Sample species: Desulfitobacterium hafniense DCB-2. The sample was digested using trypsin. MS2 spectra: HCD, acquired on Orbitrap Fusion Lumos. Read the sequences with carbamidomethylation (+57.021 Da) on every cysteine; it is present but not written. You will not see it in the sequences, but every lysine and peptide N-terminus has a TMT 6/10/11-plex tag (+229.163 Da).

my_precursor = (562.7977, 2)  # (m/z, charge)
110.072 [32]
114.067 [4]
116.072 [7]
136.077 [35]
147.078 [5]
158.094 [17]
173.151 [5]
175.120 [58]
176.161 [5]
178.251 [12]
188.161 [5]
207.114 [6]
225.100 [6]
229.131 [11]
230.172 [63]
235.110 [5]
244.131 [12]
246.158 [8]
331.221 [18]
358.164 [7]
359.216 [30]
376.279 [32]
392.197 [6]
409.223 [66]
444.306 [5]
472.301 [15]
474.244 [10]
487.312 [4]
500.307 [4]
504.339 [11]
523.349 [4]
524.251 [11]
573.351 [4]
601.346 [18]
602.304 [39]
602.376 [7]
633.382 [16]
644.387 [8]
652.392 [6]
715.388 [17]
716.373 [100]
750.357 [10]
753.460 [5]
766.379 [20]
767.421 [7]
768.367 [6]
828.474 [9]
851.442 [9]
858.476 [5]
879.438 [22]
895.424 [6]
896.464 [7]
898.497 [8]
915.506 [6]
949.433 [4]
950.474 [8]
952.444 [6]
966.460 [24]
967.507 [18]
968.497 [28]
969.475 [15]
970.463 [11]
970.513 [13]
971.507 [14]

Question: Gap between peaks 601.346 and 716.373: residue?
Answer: The match is aspartate (D): gap 115.027, residue mass 115.027.

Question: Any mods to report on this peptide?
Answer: No modifications to list.

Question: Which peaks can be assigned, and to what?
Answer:
mz,ion
716.373,b4
409.223,y3
230.172,tag ion
175.120,y1
136.077,Imm-Y
359.216,b1
879.438,b5
766.379,y6
601.346,b3
331.221,a1
158.094,y1-NH3
472.301,b2
229.131,y2-NH3
524.251,y4
851.442,a5
950.474,b6
246.158,y2
358.164,internal LED
207.114,internal YA-CO
392.197,y3-NH3
235.110,internal YA
444.306,a2
573.351,a3

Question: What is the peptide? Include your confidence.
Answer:
#1 ELEDYAR (high, 99%)